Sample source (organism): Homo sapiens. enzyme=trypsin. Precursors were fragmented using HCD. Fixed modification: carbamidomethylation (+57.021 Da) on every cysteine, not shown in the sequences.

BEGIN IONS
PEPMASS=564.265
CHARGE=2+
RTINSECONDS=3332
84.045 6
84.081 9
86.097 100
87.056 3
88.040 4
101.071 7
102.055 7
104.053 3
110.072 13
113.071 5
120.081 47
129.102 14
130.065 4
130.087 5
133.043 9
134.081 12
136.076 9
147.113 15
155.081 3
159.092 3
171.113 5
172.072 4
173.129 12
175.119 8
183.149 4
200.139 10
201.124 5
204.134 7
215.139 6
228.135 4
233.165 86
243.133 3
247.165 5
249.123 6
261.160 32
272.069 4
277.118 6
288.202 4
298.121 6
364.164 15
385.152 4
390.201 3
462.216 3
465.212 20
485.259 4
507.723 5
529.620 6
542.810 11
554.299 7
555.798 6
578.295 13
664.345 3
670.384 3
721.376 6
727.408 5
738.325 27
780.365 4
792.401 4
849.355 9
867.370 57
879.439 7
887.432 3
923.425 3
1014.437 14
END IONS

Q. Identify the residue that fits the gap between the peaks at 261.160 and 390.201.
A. The separation is 129.041, consistent with glutamate (E) at residue mass 129.043.

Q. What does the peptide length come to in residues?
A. 9 residues in total.

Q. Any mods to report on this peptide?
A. Modifications to report: none.

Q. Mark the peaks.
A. 84.045 is Imm-E-H2O, 84.081 is Imm-K-NH3, 86.097 is Imm-L/I, 102.055 is Imm-E, 120.081 is Imm-F, 129.102 is y1-H2O, 130.087 is y1-NH3, 133.043 is Imm-C(cam), 147.113 is y1, 204.134 is y2, 215.139 is LT internal, 233.165 is a2, 249.123 is FE-CO internal, 261.160 is b2, 277.118 is FE internal, 364.164 is y3, 390.201 is b3, 465.212 is y4, 507.723 is y8 2+, 578.295 is y5, 738.325 is y6, 849.355 is y7-H2O, 867.370 is y7, 1014.437 is y8

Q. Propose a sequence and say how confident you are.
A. LFECLTCGK 99%

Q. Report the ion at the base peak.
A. Ion: Imm-L/I. m/z: 86.097. Corresponds to the immonium ion of leucine or isoleucine.

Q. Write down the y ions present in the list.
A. y1, y2, y3, y4, y5, y6, y7 and y8.

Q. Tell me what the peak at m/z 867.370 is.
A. The ion observed at m/z 867.370 is y7. It represents the last 7 residues (ECLTCGK), charge 1+.

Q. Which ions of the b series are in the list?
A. b2 and b3.